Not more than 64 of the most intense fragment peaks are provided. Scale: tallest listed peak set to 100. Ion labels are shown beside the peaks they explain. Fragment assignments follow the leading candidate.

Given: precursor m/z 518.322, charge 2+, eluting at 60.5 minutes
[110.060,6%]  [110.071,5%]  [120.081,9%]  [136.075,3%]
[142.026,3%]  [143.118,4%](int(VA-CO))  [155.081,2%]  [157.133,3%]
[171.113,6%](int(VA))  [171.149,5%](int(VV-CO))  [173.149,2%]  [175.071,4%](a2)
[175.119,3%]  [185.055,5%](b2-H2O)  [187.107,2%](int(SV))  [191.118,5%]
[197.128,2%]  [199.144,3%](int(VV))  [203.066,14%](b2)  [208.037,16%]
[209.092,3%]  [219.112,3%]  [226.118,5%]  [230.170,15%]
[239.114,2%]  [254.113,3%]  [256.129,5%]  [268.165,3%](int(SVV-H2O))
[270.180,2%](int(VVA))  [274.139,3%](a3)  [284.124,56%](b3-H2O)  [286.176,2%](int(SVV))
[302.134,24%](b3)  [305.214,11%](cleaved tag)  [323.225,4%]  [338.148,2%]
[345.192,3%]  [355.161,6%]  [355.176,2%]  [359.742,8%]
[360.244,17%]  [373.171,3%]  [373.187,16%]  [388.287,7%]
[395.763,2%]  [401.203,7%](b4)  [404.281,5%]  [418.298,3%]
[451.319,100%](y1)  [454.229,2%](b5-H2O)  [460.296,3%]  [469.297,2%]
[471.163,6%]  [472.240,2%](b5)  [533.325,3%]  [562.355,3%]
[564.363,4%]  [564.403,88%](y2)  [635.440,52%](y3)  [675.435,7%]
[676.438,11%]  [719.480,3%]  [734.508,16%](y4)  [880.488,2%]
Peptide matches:
  DSVVALK(tmtpro) | 0.95
Mods: a TMTpro tag on K7
Chemical formula: C40[13C]7H83N9[15N]2O14
Share of listed intensity explained: 66%
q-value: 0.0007
Source protein: Collagen alpha-3(VI) chain (Col6a3, E9PWQ3)
Position in protein: 363-369
Taxon: Mus musculus
Measured neutral mass: 1034.629 Da

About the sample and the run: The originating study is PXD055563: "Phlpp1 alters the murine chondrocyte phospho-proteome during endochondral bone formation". The sample was prepared from Mus musculus. Sample conditions: material: chondrocytes; extract: total protein (unenriched); fraction: 09. The sample was digested using trypsin. Mass spectrometer: Orbitrap Fusion Lumos.